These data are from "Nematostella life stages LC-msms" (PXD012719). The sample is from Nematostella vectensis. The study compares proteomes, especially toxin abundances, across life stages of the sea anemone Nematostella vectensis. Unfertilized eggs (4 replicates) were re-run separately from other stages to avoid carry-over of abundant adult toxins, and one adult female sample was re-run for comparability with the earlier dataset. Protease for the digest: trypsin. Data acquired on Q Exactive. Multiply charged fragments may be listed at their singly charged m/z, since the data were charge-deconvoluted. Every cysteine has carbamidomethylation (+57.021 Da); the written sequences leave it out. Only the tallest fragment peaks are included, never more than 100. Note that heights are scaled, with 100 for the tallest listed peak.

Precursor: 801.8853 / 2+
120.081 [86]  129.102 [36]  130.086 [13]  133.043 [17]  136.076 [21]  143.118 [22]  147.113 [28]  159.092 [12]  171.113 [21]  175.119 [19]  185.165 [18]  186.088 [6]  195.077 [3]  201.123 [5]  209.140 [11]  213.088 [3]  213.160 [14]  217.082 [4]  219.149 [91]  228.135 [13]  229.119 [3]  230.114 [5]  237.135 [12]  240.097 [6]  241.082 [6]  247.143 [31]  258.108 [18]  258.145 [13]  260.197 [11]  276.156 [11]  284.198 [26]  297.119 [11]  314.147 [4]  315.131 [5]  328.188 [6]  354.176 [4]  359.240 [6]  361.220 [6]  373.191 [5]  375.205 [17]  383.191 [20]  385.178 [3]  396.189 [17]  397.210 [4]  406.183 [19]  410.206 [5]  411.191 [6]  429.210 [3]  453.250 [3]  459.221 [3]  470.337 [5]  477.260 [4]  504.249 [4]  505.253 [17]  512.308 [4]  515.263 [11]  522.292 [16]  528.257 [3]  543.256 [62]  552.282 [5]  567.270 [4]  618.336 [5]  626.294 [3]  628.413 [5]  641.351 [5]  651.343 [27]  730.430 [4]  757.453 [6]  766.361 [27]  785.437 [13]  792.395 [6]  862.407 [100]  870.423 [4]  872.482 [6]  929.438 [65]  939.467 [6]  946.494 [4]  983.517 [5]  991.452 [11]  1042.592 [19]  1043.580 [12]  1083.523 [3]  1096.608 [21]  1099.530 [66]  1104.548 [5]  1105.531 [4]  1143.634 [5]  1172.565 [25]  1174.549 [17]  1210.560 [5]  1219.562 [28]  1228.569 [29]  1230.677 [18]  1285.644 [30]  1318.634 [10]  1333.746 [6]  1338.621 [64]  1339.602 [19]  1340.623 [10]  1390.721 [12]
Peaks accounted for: 147.11 y1 +K, 276.16 y2 +E, 522.29 y4 +FV, 651.34 y5 +E, 766.36 y6 +D, 929.44 y7 +Y, 1099.53 y9 +GI, 247.14 b2 +FV, 375.21 b3 +Q, 504.25 b4 +E, 1228.57 b10, 129.10 y1-H2O, 130.09 y1-NH3, 258.15 y2-H2O, 1338.62 y11-H2O, 1339.60 y11-NH3, 543.26 b5-H2O, 1210.56 b10-H2O, 219.15 a2, 143.12 internal GI-CO, 171.11 internal GI, 201.12 internal VE-CO, 228.14 internal VQ, 229.12 internal VE, 230.11 internal QE-CO, 240.10 internal QE-H2O, 258.11 internal QE, 297.12 internal QEG-H2O, 315.13 internal QEG, 120.08 imm. F, 136.08 imm. Y
Candidate peptides:
1) FVQEGIYDEFVEK	0.99
Modified residues: none
Chemical formula: C75H107N15O24
From protein: Aldehyde dehydrogenase domain-containing protein (NEMVEDRAFT_v1g179476, A7RLS5)
Protein's organism: Nematostella vectensis
Observed mass: 1601.756 Da
Order not shown by the fragments: F1-V2, G5-I6